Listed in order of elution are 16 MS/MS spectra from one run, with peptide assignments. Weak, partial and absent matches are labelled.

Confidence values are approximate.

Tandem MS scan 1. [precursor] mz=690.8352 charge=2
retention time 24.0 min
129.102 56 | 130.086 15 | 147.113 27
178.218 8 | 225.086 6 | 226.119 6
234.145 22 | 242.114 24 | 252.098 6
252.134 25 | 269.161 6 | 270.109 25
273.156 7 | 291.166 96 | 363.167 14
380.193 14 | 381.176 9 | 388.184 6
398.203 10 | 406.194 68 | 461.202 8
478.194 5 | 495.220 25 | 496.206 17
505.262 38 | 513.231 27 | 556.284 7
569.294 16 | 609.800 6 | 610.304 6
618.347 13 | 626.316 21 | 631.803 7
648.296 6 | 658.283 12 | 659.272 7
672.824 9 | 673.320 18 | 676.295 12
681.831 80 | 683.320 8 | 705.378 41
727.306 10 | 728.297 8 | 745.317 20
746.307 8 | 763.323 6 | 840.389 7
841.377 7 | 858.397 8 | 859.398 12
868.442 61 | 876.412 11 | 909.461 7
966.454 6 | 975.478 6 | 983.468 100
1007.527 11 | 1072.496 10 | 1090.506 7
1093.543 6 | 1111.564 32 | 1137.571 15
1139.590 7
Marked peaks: 147.11 y1 +K, 234.15 y2 +S, 291.17 y3 +G, 406.19 y4 +D, 505.26 y5 +V, 618.35 y6 +I, 705.38 y7 +S, 868.44 y8 +Y, 983.47 y9 +D, 1111.56 y10 +K, 556.28 y10 2+, 270.11 b2 +(+26)-EN, 398.20 b3 +K, 513.23 b4 +D, 676.30 b5 +Y, 763.32 b6 +S, 876.41 b7 +I, 975.48 b8 +V, 1090.51 b9 +D, 129.10 y1-H2O, 130.09 y1-NH3, 273.16 y3-H2O, 388.18 y4-H2O, 1093.54 y10-H2O, 252.10 b2-H2O, 380.19 b3-H2O, 381.18 b3-NH3, 495.22 b4-H2O, 496.21 b4-NH3, 658.28 b5-H2O, 659.27 b5-NH3, 745.32 b6-H2O, 858.40 b7-H2O, 1072.50 b9-H2O, 242.11 a2, 648.30 a5, 681.83 parent-H2O 2+
Candidate peptides: {"(+26)-ENKDYSIVDGSK": "likely, 70%"}

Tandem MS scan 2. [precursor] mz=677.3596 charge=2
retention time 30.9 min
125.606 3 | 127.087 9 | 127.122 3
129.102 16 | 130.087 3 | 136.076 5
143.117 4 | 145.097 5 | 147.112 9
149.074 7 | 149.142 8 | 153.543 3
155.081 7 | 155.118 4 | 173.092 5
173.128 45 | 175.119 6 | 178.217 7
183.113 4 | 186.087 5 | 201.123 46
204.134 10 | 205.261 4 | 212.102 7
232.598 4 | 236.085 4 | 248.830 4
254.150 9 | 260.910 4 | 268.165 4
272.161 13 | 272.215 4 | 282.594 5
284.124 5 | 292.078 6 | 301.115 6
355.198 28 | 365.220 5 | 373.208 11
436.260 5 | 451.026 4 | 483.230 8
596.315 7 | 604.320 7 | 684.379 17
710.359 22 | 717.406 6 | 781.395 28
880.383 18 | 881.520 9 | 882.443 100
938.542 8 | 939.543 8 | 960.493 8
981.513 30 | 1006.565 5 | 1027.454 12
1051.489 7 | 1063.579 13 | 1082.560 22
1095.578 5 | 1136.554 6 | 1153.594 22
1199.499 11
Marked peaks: 175.12 y1 +R, 483.23 y4 +N(-nh3)NP, 596.32 y5 +L, 710.36 y6 +N, 781.40 y7 +A, 882.44 y8 +T, 981.51 y9 +V, 1153.59 y11 +AT, 201.12 b2 +SI, 272.16 b3 +A, 373.21 b4 +T, 183.11 b2-H2O, 254.15 b3-H2O, 355.20 b4-H2O, 173.13 a2, 145.10 internal AT-CO, 155.08 internal AT-H2O, 173.09 internal AT, 186.09 internal AN, 212.10 internal NP
Candidate peptides: {"SIATVTANLN(-nh3)NPR": "long shot, 35%", "SIATVTANLNN(-nh3)PR": "long shot, 35%"}
Same sequence; the site is what is uncertain.

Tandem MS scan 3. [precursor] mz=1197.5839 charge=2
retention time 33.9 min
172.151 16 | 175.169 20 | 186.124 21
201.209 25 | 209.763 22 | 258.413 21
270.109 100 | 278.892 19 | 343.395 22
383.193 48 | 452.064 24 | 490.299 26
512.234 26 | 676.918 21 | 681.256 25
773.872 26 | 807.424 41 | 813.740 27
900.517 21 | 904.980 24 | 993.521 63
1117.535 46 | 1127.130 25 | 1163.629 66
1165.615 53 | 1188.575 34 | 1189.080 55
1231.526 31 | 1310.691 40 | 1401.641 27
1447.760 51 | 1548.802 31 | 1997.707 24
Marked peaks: 490.30 y5, 807.42 y8 +TTD, 993.52 y10 +SV, 1163.63 y12 +GI, 1310.69 y13 +F, 1447.76 y14 +H, 1548.80 y15 +T, 270.11 b2 +(+26)-EN, 383.19 b3 +I, 512.23 b4 +E, 1231.53 b10, 1401.64 b12 +GI, 1188.58 parent-H2O 2+, 1189.08 parent-NH3 2+, 186.12 internal GK
Candidate peptides: {"(+26)-ENIEGNYTHFGISVTTDASGKK": "toss-up, 40%"}

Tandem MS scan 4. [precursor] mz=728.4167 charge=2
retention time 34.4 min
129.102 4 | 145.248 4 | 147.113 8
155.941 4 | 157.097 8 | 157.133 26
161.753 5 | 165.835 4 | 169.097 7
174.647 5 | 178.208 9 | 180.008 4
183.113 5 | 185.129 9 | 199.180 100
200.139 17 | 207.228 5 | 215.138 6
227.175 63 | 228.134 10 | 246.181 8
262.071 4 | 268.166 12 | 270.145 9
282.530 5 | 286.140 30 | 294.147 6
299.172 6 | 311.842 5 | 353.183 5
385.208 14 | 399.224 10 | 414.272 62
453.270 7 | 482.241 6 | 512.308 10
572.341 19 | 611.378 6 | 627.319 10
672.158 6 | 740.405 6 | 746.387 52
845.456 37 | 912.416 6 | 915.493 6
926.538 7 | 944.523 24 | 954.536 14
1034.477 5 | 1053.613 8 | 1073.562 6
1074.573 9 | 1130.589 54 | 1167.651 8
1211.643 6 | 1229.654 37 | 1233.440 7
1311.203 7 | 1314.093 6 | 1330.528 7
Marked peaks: 147.11 y1 +K, 246.18 y2 +V, 414.27 y4 +PA, 572.34 y6 +GT, 746.39 y7 +C(pam), 845.46 y8 +V, 944.52 y9 +V, 1073.56 y10 +E, 1130.59 y11 +G, 1229.65 y12 +V, 227.18 b2 +LI, 512.31 b5 +VGE, 611.38 b6 +V, 129.10 y1-H2O, 1211.64 y12-H2O, 199.18 a2, 157.10 internal VG, 169.10 internal PA, 268.17 internal PAV, 270.15 internal TPA, 286.14 internal VGE, 385.21 internal VGEV, 399.22 internal IVGE
Candidate peptides: {"LIVGEVVC(pam)GTPAVK": "very likely, 90%"}
Formula: C65H114N16O19S | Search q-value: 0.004

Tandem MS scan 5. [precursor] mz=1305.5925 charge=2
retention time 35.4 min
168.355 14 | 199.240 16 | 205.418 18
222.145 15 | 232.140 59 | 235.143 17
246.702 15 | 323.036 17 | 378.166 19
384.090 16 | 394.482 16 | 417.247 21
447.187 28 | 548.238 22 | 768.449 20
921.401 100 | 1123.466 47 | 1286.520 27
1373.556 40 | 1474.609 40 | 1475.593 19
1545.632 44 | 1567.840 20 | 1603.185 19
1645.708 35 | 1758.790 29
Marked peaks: 232.14 y2 +GR, 548.24 y5 +NSD, 921.40 y9, 1123.47 y11 +SN(deam), 1286.52 y12 +Y, 1373.56 y13 +S, 1474.61 y14 +T, 1545.63 y15 +A, 378.17 b3 +YVD, 447.19 b4-H2O, 235.14 a2
Candidate peptides: {"YVDSVTSTIVATSYSN(deam)GTTNNSDGR": "very likely, 90%"}
Formula: C107H168N30O46 | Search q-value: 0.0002

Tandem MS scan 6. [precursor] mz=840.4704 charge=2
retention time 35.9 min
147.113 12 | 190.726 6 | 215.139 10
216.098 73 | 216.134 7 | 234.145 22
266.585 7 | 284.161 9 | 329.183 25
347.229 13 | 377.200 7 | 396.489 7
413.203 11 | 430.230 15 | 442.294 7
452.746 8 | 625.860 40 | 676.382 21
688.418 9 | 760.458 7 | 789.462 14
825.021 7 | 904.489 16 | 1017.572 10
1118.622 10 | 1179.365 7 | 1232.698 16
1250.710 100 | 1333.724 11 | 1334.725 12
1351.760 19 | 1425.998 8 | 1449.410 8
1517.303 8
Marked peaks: 147.11 y1 +K, 234.15 y2 +S, 347.23 y3 +L, 676.38 y6 +ITD, 1250.71 y11, 625.86 y11 2+, 1351.76 y12 +T, 216.10 b2 +TN, 329.18 b3 +I, 430.23 b4 +T, 216.13 y2-H2O, 1232.70 y11-H2O, 1334.73 y12-NH3, 413.20 b4-NH3, 215.14 internal IT, 688.42 internal PAVH(cam)II
Candidate peptides: {"TNITPAVH(cam)IITDLSK": "likely, 70%"}

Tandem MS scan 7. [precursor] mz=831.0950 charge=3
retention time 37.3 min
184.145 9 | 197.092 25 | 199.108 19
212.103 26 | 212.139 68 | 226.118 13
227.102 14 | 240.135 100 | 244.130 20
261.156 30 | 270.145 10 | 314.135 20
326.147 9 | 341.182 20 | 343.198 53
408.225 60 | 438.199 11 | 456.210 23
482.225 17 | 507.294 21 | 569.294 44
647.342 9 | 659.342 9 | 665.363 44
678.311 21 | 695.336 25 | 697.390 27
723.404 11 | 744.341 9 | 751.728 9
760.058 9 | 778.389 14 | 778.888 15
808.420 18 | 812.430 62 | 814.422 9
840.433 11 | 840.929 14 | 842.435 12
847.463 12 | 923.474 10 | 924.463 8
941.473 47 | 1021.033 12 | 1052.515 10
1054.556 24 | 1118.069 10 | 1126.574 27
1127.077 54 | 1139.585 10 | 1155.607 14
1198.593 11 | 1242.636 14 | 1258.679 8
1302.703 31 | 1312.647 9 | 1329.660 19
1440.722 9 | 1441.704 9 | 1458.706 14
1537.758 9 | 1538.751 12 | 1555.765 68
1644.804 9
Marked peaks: 261.16 y2 +NK, 408.23 y3 +F, 507.29 y4 +V, 665.36 y6 +GT, 812.43 y7 +F, 941.47 y8 +E, 1054.56 y9 +L, 1155.61 y10 +T, 1242.64 y11 +S, 1329.66 y12 +S, 1458.71 y13 +E, 1555.77 y14 +P, 778.39 y14 2+, 842.44 y15 2+ +K, 1126.57 y20 2+, 240.14 b2 +(+26)-VN, 695.34 b6, 808.42 b7 +L, 840.43 b15 2+, 244.13 y2-NH3, 1312.65 y12-NH3, 1537.76 y14-H2O, 1538.75 y14-NH3, 1118.07 y20-NH3 2+, 678.31 b6-NH3, 212.14 a2, 199.11 internal PE-CO, 212.10 internal NP, 227.10 internal PE, 314.14 internal PES, 341.18 internal PDK, 456.21 internal PDKD, 569.29 internal PDKDL, 697.39 internal PDKDLK, 778.89 y14 2+ isotope, 840.93 b15 2+ isotope, 1127.08 y20 2+ isotope
Candidate peptides: {"(+26)-VNPDKDLKPESSTLEFGTVFNK": "very likely, 90%"}
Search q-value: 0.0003

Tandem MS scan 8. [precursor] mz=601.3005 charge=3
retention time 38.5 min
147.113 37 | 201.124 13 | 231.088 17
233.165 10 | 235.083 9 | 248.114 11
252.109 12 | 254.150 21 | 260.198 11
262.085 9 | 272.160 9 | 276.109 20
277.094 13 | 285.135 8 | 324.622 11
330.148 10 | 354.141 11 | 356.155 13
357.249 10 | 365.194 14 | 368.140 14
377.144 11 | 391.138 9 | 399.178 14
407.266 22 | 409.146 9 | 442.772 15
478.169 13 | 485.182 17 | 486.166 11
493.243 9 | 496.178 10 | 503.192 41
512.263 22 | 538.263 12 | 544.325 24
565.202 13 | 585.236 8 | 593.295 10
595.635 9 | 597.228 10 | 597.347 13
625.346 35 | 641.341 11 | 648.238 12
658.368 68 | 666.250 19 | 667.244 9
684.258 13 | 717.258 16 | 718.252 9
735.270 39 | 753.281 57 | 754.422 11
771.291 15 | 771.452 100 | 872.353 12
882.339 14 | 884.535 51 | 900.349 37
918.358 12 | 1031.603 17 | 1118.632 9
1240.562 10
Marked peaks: 147.11 y1 +K, 260.20 y2 +L, 407.27 y3 +F, 544.33 y4 +H, 658.37 y5 +N, 771.45 y6 +L, 884.54 y7 +L, 442.77 y7 2+, 1031.60 y8 +F, 1118.63 y9 +S, 409.15 b3 +(ac)-NHD, 496.18 b4 +S, 684.26 b6 +ST, 771.29 b7 +S, 918.36 b8 +F, 641.34 y5-NH3, 754.42 y6-NH3, 276.11 b2-H2O, 277.09 b2-NH3, 391.14 b3-H2O, 478.17 b4-H2O, 565.20 b5-H2O, 666.25 b6-H2O, 753.28 b7-H2O, 377.14 b7-H2O 2+, 900.35 b8-H2O, 1240.56 b11-H2O, 252.11 internal NH, 285.14 internal HF, 365.19 internal LNH, 399.18 internal NHF, 512.26 internal LNHF
Candidate peptides: {"(ac)-NHDSSTSFLLNHFLK": "very likely, 90%"}
Formula: C81H120N22O25 | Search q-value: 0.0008

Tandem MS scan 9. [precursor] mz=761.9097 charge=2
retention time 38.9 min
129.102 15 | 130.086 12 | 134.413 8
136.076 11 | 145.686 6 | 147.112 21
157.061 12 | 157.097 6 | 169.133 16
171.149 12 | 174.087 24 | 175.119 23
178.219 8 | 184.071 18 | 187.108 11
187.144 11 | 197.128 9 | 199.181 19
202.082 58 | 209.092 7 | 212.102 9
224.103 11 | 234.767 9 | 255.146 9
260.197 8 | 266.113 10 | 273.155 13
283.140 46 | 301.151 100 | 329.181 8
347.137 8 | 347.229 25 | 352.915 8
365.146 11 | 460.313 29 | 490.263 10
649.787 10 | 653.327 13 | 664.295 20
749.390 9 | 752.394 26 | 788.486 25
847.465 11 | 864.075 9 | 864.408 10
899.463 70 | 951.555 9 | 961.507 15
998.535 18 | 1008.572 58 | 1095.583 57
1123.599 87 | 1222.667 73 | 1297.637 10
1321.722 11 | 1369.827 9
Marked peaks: 147.11 y1 +K, 260.20 y2 +L, 347.23 y3 +S, 460.31 y4 +L, 788.49 y7 +TQV, 951.56 y8 +Y, 1008.57 y9 +G, 1123.60 y10 +D, 1222.67 y11 +V, 202.08 b2 +NS, 301.15 b3 +V, 129.10 y1-H2O, 130.09 y1-NH3, 184.07 b2-H2O, 283.14 b3-H2O, 174.09 a2, 273.16 a3, 187.11 internal SV, 329.18 internal TQV, 136.08 imm. Y
Candidate peptides: {"NSVVDGYTQVLSLK": "near certain, 99%"}
Formula: C67H111N17O23 | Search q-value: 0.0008 | Termini: one end was not made by the enzyme

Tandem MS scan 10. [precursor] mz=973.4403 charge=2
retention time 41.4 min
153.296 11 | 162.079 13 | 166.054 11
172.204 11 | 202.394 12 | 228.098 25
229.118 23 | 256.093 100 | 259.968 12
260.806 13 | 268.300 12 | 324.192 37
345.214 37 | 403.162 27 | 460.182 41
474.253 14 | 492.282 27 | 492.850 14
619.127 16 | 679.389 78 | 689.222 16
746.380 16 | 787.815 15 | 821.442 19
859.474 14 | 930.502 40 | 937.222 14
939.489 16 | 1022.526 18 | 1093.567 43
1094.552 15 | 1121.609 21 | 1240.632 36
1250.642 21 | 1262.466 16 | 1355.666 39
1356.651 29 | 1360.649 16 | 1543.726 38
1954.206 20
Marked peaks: 746.38 y6, 859.47 y7 +L, 930.50 y8 +A, 1093.57 y9 +Y, 1240.63 y10 +F, 1355.67 y11 +D, 1543.73 y13 +GM, 256.09 b2 +(+26)-DN, 403.16 b3 +F, 460.18 b4 +G, 689.22 b6-NH3, 228.10 a2
Candidate peptides: {"(+26)-DNFGMDFYALRDEAQK": "likely, 80%"}

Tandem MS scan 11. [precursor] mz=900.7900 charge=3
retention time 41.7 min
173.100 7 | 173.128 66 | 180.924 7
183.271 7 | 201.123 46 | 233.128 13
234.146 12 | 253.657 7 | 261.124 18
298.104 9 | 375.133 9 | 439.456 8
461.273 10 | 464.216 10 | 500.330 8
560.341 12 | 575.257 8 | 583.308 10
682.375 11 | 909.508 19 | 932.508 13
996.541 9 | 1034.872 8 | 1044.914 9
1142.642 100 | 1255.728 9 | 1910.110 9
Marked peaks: 234.15 y2 +SK, 461.27 y4 +QV, 560.34 y5 +V, 932.51 y8 +EDK, 1142.64 y10 +PL, 1255.73 y11 +I, 201.12 b2 +TV, 575.26 b5 +VDC(cam), 173.13 a2, 233.13 internal PY-CO, 261.12 internal PY, 375.13 internal VDC(cam), 464.22 internal FTTN, 583.31 internal PLEDK, 682.38 internal PLEDKV
Candidate peptides: {"TVVDC(cam)PYFTTNFIPLEDKVQVSK": "very likely, 90%"}
Formula: C123H190N28O38S | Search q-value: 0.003 | Termini: one end was not made by the enzyme

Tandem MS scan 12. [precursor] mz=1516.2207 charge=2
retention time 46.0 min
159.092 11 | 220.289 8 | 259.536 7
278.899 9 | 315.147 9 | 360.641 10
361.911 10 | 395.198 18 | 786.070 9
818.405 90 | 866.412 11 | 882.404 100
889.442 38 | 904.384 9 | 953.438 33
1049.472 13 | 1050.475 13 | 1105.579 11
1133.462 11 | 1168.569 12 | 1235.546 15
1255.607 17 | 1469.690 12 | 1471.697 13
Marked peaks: 395.20 y3 +TM(ox)K, 882.40 y8, 953.44 y9 +A, 1469.69 y15, 1049.47 b9, 1235.55 b10 +W, 818.41 y8-CH4SO, 889.44 y18-H2O 2+, 904.38 b8-NH3, 315.15 internal WQ, 159.09 imm. W, 1050.48 b9 isotope
Candidate peptides: {"LANADSYWQWVQVGSASTIAPGEGFTM(ox)K selected as M+1": "toss-up, 55%"}

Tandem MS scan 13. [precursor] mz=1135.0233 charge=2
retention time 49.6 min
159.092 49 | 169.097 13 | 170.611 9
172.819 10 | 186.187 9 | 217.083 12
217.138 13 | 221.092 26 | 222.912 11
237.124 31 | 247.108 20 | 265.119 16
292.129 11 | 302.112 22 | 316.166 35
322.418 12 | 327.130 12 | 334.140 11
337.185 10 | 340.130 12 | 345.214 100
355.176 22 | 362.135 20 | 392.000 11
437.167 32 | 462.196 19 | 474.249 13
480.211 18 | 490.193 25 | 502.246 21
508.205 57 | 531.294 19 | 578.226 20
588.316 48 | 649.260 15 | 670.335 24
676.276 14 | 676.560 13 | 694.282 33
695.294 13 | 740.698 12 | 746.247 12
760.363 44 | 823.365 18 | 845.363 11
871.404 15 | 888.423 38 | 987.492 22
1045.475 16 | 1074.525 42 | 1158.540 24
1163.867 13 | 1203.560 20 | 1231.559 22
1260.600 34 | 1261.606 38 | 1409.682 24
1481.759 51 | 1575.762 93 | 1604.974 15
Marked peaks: 345.21 y3 +PTK, 531.29 y4 +W, 588.32 y5 +G, 760.36 y7 +GN(deam), 888.42 y8 +Q, 987.49 y9 +V, 1074.53 y10 +S, 1260.60 y11 +W, 1575.76 y14 +PAF, 217.08 b2 +DT, 437.17 b4 +YG, 508.21 b5 +A, 694.28 b6 +W, 871.40 y8-NH3, 362.14 b3-H2O, 490.19 b5-H2O, 676.28 b6-H2O, 480.21 a5, 169.10 internal PA, 221.09 internal YG, 237.12 internal TY-CO, 247.11 internal TY-H2O, 265.12 internal TY, 292.13 internal YGA, 316.17 internal PAF, 355.18 internal AWP, 502.25 internal WPAF, 159.09 imm. W, 1261.61 y11 isotope
Candidate peptides: {"DTYGAWPAFWSVQGN(deam)GWPTK": "near certain, 98%"}
Formula: C108H141N25O30 | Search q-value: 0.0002

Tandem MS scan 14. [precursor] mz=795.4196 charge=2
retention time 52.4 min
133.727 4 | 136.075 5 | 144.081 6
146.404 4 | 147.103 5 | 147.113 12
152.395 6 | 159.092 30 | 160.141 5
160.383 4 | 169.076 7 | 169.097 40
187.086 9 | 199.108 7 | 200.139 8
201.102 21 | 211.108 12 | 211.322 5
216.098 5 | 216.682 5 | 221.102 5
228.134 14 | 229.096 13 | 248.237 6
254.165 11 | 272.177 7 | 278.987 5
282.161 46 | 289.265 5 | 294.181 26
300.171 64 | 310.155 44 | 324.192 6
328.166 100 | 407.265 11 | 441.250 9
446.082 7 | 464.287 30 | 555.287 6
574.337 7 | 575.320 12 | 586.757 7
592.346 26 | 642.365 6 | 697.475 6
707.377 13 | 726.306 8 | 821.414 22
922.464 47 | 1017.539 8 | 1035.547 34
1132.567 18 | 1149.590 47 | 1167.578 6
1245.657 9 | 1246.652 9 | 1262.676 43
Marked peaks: 147.11 y1 +K, 294.18 y2 +F, 407.27 y3 +L, 464.29 y4 +G, 592.35 y5 +Q, 707.38 y6 +D, 821.41 y7 +N, 922.46 y8 +T, 1035.55 y9 +L, 1149.59 y10 +N, 1262.68 y11 +L, 328.17 b2 +(ac)-VW, 441.25 b3 +L, 555.29 b4 +N, 575.32 y5-NH3, 1017.54 y9-H2O, 1132.57 y10-NH3, 1245.66 y11-NH3, 310.16 b2-H2O, 300.17 a2, 200.14 internal LN-CO, 216.10 internal TN, 228.13 internal LN, 159.09 imm. W, 1246.65 y11-NH3 isotope
Candidate peptides: {"(ac)-VWLNLTNDQGLFK": "likely, 80%"}

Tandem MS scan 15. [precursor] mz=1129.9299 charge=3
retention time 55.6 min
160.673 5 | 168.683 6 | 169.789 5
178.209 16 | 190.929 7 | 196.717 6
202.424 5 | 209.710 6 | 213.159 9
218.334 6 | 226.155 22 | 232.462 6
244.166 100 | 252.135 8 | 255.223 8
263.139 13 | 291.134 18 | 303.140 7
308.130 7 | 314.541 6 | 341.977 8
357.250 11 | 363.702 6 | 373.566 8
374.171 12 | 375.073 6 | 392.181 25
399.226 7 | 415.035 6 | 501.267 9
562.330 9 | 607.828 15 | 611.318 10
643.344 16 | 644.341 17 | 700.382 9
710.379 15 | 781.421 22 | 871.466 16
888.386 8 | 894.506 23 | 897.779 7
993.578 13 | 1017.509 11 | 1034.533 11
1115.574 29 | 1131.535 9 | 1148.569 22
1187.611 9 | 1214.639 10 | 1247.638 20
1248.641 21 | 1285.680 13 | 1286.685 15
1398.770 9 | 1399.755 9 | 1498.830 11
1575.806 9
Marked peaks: 244.17 y2 +PK, 357.25 y3 +I, 871.47 y8, 1034.53 y9 +Y, 1148.57 y10 +N, 1247.64 y11 +V, 1575.81 y14 +TNI, 291.13 b2 +(+26)-TY, 392.18 b3 +T, 1115.57 b10, 1214.64 b11 +V, 607.83 b11 2+, 1285.68 b12 +A, 643.34 b12 2+, 1398.77 b13 +L, 226.16 y2-H2O, 1017.51 y9-NH3, 1131.54 y10-NH3, 374.17 b3-H2O, 263.14 a2, 213.16 internal LV, 611.32 internal PNKDGV, 1248.64 y11 isotope, 1286.69 b12 isotope
Candidate peptides: {"(+26)-TYTLPNKDGVVALVSDITNIVNYGNQNTIPK": "long shot, 35%"}

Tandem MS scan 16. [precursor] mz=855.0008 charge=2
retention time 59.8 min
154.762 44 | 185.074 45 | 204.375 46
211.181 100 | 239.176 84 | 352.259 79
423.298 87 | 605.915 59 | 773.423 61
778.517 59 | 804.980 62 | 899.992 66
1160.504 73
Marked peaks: 773.42 y7, 239.18 b2 +(+26)-VI, 352.26 b3 +I, 423.30 b4 +A, 211.18 a2
Candidate peptides: {"(+26)-VIIAITEGIPVADMIK": "toss-up, 40%"}

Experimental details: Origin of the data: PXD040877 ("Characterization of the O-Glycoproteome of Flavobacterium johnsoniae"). Species of origin: Flavobacterium johnsoniae UW101. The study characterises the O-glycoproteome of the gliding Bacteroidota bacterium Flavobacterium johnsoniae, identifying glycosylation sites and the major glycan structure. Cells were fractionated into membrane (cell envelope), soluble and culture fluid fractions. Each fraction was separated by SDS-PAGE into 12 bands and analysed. Experimental condition: strain: UW101; extract: SDS-PAGE gel bands, trypsin digest. Digestion protease: trypsin. MS used: Orbitrap Fusion Lumos.